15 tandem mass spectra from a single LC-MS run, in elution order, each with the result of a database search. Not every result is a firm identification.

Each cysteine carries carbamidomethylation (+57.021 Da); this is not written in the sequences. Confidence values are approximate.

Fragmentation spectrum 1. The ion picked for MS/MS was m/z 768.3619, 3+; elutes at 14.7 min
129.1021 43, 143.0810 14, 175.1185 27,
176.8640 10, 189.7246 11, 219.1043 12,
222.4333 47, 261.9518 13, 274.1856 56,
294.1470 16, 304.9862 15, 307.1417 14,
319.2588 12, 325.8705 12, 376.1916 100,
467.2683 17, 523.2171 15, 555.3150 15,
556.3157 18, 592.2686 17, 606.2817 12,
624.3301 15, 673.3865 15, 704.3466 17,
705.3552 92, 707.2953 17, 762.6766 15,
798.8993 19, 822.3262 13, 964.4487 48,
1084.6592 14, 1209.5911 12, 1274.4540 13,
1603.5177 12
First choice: AAAPRPPGSAASGRPHDDTDSNR
Match probability: 0.90
Modifications: none
Intensity explained: 36%
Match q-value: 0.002
Residues whose order the peaks leave open: A3-R5, P6-R14, P15-H16, T19-D20, S21-N22
Annotated peaks:
143.0810,b2
175.1185,y1
376.1916,y3
467.2683,b5
592.2686,y5
624.3301,b14^2+
707.2953,y6
798.8993,b17^2+
822.3262,y7
964.4487,b20^2+

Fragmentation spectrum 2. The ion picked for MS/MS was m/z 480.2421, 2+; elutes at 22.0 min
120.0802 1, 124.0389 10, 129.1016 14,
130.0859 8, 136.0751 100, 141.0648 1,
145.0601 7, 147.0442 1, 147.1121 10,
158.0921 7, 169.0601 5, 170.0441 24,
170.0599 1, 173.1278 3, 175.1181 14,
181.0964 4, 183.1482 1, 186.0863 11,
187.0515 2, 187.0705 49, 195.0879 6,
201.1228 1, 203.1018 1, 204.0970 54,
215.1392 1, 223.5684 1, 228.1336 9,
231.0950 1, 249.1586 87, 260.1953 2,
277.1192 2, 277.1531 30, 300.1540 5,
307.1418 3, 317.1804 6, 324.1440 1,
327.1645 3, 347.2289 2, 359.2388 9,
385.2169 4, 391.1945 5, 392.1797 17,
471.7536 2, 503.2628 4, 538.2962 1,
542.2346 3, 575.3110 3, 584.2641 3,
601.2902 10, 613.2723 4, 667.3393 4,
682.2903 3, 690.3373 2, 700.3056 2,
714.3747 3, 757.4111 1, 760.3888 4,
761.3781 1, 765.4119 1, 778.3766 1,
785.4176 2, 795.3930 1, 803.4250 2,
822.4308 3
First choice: [-17.0265]-QADPFASLK
Match probability: 0.90
Modifications: cyclisation to pyroglutamate on the N-terminus
Intensity explained: 7%
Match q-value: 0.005
Residues whose order the peaks leave open: Q1-F5
Annotated peaks:
120.0802,immonium F
130.0859,y1-17
147.1121,y1
201.1228,y4-17^2+
260.1953,y2
347.2289,y3
542.2346,b5
613.2723,b6
682.2903,b7-18
700.3056,b7
760.3888,y7-17

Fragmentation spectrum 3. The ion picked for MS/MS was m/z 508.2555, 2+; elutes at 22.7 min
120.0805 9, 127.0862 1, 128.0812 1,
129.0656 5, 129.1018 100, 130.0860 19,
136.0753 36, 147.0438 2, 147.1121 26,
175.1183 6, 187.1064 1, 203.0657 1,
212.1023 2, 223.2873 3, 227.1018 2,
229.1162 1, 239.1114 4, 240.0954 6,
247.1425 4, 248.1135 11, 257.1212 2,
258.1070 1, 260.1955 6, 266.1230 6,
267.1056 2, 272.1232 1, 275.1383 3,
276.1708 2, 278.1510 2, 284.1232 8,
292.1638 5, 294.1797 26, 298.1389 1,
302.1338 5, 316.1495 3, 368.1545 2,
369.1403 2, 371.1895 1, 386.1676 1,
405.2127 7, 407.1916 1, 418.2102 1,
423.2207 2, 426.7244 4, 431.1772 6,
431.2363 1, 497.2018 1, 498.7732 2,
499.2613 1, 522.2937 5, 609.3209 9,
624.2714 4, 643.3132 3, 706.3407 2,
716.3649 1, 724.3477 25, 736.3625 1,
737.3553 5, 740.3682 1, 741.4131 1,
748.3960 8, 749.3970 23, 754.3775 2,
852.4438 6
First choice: YKDSVEFK
Match probability: 0.99
Modifications: none
Intensity explained: 71%
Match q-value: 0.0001
Residues whose order the peaks leave open: none
Annotated peaks:
120.0805,immonium F
129.1018,y1-18
130.0860,y1-17
136.0753,immonium Y
147.1121,y1
187.1064,internal SV
203.0657,internal DS
229.1162,internal VE
275.1383,b2-17
276.1708,y2-18
284.1232,internal DSV-18
292.1638,b2
294.1797,y2
298.1389,internal SVE-18
302.1338,internal DSV
316.1495,internal SVE
405.2127,y3-18
407.1916,b3
418.2102,y7-17^2+
423.2207,y3
426.7244,y7^2+
431.1772,internal DSVE
522.2937,y4
609.3209,y5
706.3407,y6-18
724.3477,y6
852.4438,y7

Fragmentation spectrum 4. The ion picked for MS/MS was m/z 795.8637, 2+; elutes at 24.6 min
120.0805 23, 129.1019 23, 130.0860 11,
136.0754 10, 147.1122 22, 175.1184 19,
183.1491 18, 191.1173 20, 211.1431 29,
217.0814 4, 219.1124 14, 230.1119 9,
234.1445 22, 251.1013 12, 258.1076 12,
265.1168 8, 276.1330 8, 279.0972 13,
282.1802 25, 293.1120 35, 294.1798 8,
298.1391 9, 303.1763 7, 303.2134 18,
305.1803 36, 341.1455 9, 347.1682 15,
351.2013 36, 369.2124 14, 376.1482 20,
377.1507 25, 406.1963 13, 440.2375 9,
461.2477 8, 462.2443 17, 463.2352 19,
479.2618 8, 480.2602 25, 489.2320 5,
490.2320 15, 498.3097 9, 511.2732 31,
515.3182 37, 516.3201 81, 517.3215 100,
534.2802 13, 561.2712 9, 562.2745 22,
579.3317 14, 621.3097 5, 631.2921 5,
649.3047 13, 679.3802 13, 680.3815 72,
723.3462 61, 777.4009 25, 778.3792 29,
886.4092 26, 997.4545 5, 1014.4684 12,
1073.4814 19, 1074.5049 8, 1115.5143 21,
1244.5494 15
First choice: AFQETQYPDAHQR
Match probability: 0.99
Modifications: none
Intensity explained: 24%
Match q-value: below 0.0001
Residues whose order the peaks leave open: A1-F2, P8-D9
Annotated peaks:
120.0805,immonium F
136.0754,immonium Y
175.1184,y1
191.1173,a2
219.1124,b2
303.1763,y2
347.1682,b3
376.1482,internal YPD
440.2375,y3
511.2732,y4
723.3462,y6
886.4092,y7
997.4545,y8-17
1014.4684,y8
1115.5143,y9
1244.5494,y10

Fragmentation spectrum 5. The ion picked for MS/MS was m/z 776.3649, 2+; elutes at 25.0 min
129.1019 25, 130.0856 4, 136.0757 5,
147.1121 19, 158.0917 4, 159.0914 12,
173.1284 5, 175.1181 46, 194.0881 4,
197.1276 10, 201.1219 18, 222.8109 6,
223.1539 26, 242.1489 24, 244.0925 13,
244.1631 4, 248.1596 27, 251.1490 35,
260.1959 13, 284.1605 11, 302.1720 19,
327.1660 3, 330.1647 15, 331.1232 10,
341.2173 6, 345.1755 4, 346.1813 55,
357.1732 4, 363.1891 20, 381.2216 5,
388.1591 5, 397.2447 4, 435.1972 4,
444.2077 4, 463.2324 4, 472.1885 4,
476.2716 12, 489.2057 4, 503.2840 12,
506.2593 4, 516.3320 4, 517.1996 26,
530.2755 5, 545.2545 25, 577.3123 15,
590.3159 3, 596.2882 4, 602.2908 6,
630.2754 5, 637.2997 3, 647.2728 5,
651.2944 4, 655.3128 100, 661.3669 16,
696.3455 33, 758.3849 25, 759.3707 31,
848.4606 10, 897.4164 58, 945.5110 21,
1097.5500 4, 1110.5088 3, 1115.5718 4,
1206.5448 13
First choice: HLPDYRDPPDGGGR
Match probability: 0.90
Modifications: none
Intensity explained: 42%
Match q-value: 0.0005
Residues whose order the peaks leave open: H1-L2, P3-D4, Y5-D7, P8-D10
Annotated peaks:
136.0757,immonium Y
158.0917,y1-17
175.1181,y1
223.1539,a2
251.1490,b2
346.1813,y4
435.1972,internal DYR
463.2324,b4
545.2545,y10^2+
637.2997,y7-18
647.2728,internal PDYRD
651.2944,y12^2+
655.3128,y7
897.4164,b7
1206.5448,b10

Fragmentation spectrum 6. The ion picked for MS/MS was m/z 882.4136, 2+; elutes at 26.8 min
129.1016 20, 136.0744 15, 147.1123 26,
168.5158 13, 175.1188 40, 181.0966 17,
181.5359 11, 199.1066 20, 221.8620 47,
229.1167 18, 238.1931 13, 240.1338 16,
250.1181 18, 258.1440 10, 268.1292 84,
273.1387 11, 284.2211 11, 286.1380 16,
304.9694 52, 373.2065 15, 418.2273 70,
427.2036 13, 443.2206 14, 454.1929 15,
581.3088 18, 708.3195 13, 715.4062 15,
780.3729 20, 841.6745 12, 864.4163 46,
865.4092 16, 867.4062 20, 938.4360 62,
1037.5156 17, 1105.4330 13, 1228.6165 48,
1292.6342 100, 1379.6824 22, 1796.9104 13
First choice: DAPTSPASVASSSSTPSSK
Match probability: 0.90
Modifications: none
Intensity explained: 49%
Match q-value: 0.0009
Residues whose order the peaks leave open: D1-T4, P6-S8, S12-T15, P16-S18
Annotated peaks:
129.1016,y1-18
147.1123,y1
240.1338,internal ASV-18
258.1440,internal ASV
268.1292,internal PTS-18
286.1380,internal PTS
418.2273,y4
454.1929,b5-18
780.3729,y8
867.4062,y9
938.4360,y10
1037.5156,y11
1292.6342,y14
1379.6824,y15

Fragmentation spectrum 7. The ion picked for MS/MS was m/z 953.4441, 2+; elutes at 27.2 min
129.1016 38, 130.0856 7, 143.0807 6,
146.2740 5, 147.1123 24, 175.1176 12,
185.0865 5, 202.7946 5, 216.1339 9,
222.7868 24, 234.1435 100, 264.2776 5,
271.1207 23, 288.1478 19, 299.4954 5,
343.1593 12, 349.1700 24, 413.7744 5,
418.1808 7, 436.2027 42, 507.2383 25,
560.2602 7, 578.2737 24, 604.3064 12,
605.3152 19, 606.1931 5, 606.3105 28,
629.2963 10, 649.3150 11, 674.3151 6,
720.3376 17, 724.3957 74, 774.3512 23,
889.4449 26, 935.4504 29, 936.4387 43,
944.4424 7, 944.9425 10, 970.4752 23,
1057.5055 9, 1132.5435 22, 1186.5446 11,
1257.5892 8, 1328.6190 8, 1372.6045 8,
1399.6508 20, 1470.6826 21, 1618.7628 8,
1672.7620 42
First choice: MRPSSNTPVSEAAAASDSK
Match probability: 0.99
Modifications: none
Intensity explained: 64%
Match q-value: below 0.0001
Residues whose order the peaks leave open: M1-R2, P3-S5, N6-T7, P8-V9
Annotated peaks:
129.1016,y1-18
130.0856,y1-17
143.0807,internal AA
147.1123,y1
216.1339,y2-18
234.1435,y2
271.1207,b2-17
288.1478,b2
343.1593,internal EAAA
349.1700,y3
436.2027,y4
507.2383,y5
560.2602,y6-18
578.2737,y6
629.2963,b12^2+
649.3150,y7
674.3151,y14^2+
774.3512,b7
944.4424,parent-18^2+
944.9425,parent-17^2+
970.4752,b9
1057.5055,b10
1132.5435,y12
1186.5446,b11
1257.5892,b12
1328.6190,b13
1399.6508,b14
1470.6826,b15
1618.7628,y17
1672.7620,b17

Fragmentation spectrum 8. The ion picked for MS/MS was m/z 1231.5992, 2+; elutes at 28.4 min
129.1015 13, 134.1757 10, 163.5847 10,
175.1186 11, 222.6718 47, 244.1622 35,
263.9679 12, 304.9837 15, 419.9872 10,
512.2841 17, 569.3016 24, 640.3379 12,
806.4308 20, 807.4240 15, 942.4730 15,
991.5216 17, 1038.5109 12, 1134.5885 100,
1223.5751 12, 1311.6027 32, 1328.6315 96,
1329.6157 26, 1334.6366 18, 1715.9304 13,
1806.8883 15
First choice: QEEPPPGPQRPDPPASAAAGPGNPK
Match probability: 0.60
Annotated peaks:
129.1015,y1-18
244.1622,y2
512.2841,y5
569.3016,y6
640.3379,y7
1134.5885,y13
1311.6027,b12-17
1328.6315,b12

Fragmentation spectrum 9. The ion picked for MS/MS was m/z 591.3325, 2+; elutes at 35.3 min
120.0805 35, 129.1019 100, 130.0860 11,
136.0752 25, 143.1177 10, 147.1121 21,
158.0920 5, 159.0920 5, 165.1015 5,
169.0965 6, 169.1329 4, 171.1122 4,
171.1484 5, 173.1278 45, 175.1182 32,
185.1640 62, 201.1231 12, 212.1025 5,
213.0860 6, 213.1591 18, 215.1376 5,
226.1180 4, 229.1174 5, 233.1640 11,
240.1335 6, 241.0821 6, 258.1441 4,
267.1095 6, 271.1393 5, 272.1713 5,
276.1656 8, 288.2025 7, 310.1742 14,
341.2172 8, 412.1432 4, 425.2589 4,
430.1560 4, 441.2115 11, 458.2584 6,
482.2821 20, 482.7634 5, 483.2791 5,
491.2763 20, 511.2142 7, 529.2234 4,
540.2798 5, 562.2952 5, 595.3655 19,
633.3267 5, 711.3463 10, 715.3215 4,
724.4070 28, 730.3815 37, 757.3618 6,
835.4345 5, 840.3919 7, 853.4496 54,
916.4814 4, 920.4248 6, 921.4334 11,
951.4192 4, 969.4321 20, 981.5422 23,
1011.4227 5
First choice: SLKEELGHLR
Match probability: 0.99
Modifications: none
Intensity explained: 33%
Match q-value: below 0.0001
Residues whose order the peaks leave open: S1-L2
Annotated peaks:
158.0920,y1-17
173.1278,a2
175.1182,y1
201.1231,b2
288.2025,y2
425.2589,y3
458.2584,b4
482.2821,y4
482.7634,y8-17^2+
491.2763,y8^2+
595.3655,y5
724.4070,y6
835.4345,y7-18
853.4496,y7
981.5422,y8
Further peaks fit a co-eluting peptide: EESGAVAAAASVPAQSTAR (3+, m/z 591.63): y5 562.2952, y6 633.3267, b8 715.3215, y7 730.3815, y9 916.4814

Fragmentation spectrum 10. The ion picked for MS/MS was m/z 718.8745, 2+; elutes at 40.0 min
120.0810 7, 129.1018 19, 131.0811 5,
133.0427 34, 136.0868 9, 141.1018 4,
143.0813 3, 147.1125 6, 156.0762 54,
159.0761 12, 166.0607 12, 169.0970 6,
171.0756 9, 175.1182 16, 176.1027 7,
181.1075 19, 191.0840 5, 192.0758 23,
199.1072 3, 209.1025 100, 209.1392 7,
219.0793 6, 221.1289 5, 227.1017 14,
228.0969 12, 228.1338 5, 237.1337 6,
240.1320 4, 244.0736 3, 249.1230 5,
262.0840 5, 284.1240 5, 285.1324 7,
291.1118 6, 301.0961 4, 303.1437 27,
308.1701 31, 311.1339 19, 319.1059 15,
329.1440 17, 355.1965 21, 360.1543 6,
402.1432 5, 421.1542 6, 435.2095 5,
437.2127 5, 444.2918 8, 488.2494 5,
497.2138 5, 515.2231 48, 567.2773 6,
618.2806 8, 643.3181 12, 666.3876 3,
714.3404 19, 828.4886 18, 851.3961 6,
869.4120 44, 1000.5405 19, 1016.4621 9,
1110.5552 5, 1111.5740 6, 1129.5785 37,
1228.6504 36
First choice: AHVEGDGVVEGVIR
Match probability: 0.90
Modifications: none
Intensity explained: 35%
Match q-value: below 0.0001
Residues whose order the peaks leave open: A1-H2, G5-D6, G7-E10, G11-I13
Annotated peaks:
175.1182,y1
181.1075,a2
209.1025,b2
308.1701,b3
329.1440,internal GDGV
437.2127,b4
444.2918,y4
828.4886,y8
1000.5405,y10
1111.5740,y11-18
1129.5785,y11
1228.6504,y12

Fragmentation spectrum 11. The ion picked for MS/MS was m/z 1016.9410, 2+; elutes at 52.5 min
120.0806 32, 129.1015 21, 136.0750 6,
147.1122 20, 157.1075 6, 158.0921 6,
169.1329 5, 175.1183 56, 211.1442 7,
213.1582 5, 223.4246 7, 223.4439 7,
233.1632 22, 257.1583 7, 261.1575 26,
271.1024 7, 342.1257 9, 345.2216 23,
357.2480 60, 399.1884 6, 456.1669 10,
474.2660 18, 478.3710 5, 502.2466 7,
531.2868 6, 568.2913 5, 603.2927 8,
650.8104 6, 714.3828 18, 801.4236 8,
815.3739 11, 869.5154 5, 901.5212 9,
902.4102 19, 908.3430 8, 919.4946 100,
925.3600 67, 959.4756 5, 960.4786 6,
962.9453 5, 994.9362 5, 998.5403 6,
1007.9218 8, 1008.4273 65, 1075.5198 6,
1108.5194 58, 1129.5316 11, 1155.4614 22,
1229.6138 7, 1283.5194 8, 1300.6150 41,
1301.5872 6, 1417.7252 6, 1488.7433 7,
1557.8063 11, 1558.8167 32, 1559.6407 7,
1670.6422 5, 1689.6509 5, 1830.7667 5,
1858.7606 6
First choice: RAQCYMDTEQFEEAVR
Match probability: 0.90
Modifications: only the fixed ones
Intensity explained: 42%
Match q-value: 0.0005
Residues whose order the peaks leave open: R1-D7, T8-E9, F11-E12, A14-V15
Annotated peaks:
120.0806,immonium F
136.0750,immonium Y
157.1075,y1-18
158.0921,y1-17
175.1183,y1
257.1583,y2-17
345.2216,y3
474.2660,y4
908.3430,b7-17
925.3600,b7
1007.9218,parent-18^2+
1008.4273,parent-17^2+
1108.5194,y9
1155.4614,b9
1283.5194,b10
1559.6407,b12
1670.6422,b13-18
1830.7667,a15
1858.7606,b15

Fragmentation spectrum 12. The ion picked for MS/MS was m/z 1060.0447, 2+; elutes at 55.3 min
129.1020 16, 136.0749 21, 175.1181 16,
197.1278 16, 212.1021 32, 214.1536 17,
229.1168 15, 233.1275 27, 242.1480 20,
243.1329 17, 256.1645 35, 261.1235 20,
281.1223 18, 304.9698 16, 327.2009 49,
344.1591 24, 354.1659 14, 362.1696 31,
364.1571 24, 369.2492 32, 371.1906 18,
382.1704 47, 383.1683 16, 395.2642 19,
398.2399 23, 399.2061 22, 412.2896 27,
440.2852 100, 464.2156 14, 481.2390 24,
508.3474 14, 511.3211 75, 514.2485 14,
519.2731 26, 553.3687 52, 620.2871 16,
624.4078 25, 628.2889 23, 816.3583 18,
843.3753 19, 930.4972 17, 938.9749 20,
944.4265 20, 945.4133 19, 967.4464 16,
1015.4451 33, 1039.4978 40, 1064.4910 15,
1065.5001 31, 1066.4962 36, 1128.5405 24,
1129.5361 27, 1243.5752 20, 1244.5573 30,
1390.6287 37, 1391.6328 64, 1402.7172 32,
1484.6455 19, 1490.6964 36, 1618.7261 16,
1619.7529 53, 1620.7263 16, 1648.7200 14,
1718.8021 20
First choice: LEPYTLSEQQANLIKEDK
Match probability: 0.60
Annotated peaks:
129.1020,y1-18
136.0749,immonium Y
243.1329,b2
519.2731,y4
938.9749,y16^2+
1243.5752,b11-17
1402.7172,y12

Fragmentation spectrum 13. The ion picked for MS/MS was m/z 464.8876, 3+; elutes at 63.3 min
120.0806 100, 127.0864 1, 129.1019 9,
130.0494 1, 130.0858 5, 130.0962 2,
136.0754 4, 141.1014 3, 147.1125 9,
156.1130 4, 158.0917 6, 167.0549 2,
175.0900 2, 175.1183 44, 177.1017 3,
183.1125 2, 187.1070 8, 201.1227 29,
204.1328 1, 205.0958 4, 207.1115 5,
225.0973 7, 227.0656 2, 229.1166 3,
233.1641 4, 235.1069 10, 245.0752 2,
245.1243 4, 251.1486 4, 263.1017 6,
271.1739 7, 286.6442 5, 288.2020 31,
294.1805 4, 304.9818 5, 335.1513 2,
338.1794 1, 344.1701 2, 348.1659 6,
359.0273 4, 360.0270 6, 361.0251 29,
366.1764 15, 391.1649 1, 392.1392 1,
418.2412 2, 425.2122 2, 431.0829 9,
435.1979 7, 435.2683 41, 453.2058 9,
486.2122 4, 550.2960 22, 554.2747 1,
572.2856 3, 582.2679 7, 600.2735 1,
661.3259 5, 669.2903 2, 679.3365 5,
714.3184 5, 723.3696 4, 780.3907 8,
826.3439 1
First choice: DLHSFNEDFLR
Match probability: 0.99
Modifications: none
Intensity explained: 70%
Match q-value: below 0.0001
Residues whose order the peaks leave open: D1-L2
Annotated peaks:
120.0806,immonium F
158.0917,y1-17
175.1183,y1
201.1227,a2
207.1115,internal SF-28
225.0973,internal HS
227.0656,internal ED-18
229.1166,b2
235.1069,internal SF
245.0752,internal ED
251.1486,internal LH
263.1017,internal DF
271.1739,y2-17
288.2020,y2
338.1794,a3
348.1659,b3-18
366.1764,b3
418.2412,y3-17
425.2122,a4
435.1979,b4-18
435.2683,y3
453.2058,b4
550.2960,y4
582.2679,b5-18
600.2735,b5
661.3259,y5-18
679.3365,y5
714.3184,b6

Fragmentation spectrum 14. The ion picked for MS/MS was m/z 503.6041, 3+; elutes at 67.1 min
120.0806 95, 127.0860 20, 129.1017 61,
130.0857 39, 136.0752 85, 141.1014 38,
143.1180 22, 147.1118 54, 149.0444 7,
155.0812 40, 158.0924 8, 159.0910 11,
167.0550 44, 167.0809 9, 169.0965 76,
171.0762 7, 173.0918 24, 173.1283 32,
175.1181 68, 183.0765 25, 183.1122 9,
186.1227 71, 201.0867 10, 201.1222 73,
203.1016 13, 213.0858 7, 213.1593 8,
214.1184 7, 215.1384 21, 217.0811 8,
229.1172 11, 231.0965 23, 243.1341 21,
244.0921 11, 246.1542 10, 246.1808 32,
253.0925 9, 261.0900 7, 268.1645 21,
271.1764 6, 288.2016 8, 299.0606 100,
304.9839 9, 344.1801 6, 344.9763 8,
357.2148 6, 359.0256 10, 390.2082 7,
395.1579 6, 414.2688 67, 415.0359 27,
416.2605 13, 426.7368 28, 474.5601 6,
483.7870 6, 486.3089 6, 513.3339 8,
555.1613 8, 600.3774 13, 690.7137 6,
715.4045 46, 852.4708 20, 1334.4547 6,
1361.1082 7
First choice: EATELLHDALQIR
Match probability: 0.99
Modifications: none
Intensity explained: 17%
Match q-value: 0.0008
Residues whose order the peaks leave open: E1-A2, T3-L6, A9-L10
Annotated peaks:
158.0924,y1-17
173.0918,a2
175.1181,y1
183.0765,b2-18
201.0867,b2
271.1764,y2-17
288.2016,y2
416.2605,y3
426.7368,y7^2+
600.3774,y5
715.4045,y6
852.4708,y7

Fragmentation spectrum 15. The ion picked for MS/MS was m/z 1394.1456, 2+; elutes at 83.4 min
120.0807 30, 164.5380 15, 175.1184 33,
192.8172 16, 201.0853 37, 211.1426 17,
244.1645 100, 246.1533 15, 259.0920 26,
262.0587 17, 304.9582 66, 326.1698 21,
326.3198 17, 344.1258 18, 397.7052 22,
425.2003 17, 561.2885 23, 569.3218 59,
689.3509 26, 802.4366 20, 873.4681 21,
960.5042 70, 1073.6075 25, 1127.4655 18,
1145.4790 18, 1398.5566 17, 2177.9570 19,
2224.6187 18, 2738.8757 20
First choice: [-17.0265]-QLAEEEPMDTDQGSTVLSAIQSEVAR
Match probability: 0.90
Modifications: cyclisation to pyroglutamate on the N-terminus
Intensity explained: 35%
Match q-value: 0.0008
Residues whose order the peaks leave open: Q1-E4, E5-T10, D11-V16, S22-V24
Annotated peaks:
175.1184,y1
246.1533,y2
344.1258,internal PMD
425.2003,b4
561.2885,y5
689.3509,y6
802.4366,y7
873.4681,y8
960.5042,y9
1073.6075,y10
1127.4655,b10

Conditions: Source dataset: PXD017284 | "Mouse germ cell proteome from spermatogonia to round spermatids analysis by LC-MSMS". The sample was prepared from Mus musculus. Sample conditions: material: male germ cells; fraction: fraction 1. Proteolytic enzyme: trypsin. Run on Q Exactive HF, fragmented with HCD.